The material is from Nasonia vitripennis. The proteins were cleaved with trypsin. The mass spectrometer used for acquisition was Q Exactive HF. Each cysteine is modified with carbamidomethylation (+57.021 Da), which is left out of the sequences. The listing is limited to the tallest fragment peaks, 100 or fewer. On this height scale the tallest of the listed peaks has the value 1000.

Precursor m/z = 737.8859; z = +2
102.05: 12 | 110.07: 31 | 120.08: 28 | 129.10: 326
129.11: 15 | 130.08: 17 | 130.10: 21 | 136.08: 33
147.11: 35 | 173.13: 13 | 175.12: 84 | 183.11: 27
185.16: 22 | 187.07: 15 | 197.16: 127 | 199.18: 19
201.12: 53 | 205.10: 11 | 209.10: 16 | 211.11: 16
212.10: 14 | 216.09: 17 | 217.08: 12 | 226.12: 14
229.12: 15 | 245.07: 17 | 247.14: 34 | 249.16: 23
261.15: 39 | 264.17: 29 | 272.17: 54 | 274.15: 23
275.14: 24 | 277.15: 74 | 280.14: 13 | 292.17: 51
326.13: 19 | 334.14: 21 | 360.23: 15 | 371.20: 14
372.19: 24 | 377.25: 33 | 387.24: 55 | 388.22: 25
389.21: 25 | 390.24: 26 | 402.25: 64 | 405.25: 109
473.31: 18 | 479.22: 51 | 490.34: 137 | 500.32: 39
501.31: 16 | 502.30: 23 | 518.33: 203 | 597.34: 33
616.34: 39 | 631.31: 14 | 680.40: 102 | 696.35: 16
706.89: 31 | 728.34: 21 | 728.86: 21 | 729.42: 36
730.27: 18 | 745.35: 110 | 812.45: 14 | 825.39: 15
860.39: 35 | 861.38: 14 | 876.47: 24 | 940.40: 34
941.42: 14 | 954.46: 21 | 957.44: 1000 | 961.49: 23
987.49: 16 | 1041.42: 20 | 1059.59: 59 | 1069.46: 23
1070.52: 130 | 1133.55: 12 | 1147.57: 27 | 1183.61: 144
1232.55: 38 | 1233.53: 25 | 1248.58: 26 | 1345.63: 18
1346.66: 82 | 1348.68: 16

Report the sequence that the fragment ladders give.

Precursor: m/z 737.8859; charge: 2+; neutral mass: 1473.757 Da.

y ladder, starting at 19.018 for water plus a proton, read from the C-terminus:
y1 175.12: +156.10 = R
y3 402.25: +227.13 = a gap that may be A + R, or L/I + N, or Q + V (this step gives no order)
y5 631.31: +229.06 = a gap that may be D + N (this step gives no order)
y6 745.35: +114.04 = N
y7 860.39: +115.04 = D
y8 957.44: +97.05 = P
y9 1070.52: +113.08 = L/I
y10 1183.61: +113.09 = L/I
y11 1346.66: +163.05 = Y
Gap from the last y ion to MH+: 128.10 = K

With a proton (1.007) as the starting point, the b ladder from the N-terminus reads:
b2 292.17: +291.16 = a gap that may be K + Y (this step gives no order)
b3 405.25: +113.08 = L/I
b4 518.33: +113.08 = L/I

So far the sequence reads KYLLPDN(229.06 Da)(227.13 Da)R, with masses in place of the unread parts. Each L may be isoleucine.

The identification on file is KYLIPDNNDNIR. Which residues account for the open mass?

ND weighs 229.070, for the gap of 229.06.
NI weighs 227.127, for the gap of 227.13.
Whole peptide: calculated 1473.758 Da, measured 1473.757.

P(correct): 99%
Identified fragments:
* 175.12 = y1
* 402.25 = y3
* 631.31 = y5
* 745.35 = y6
* 860.39 = y7
* 957.44 = y8
* 479.22 = y8(2+)
* 1070.52 = y9
* 1183.61 = y10
* 1346.66 = y11
* 292.17 = b2
* 405.25 = b3
* 518.33 = b4
* 274.15 = b2-18
* 275.14 = b2-17
* 387.24 = b3-18
* 388.22 = b3-17
* 500.32 = b4-18
* 264.17 = a2
* 377.25 = a3
* 490.34 = a4
* 249.16 = internal YL-28
* 277.15 = internal YL
* 390.24 = internal YLI
* 129.11 = R immonium
* 136.08 = Y immonium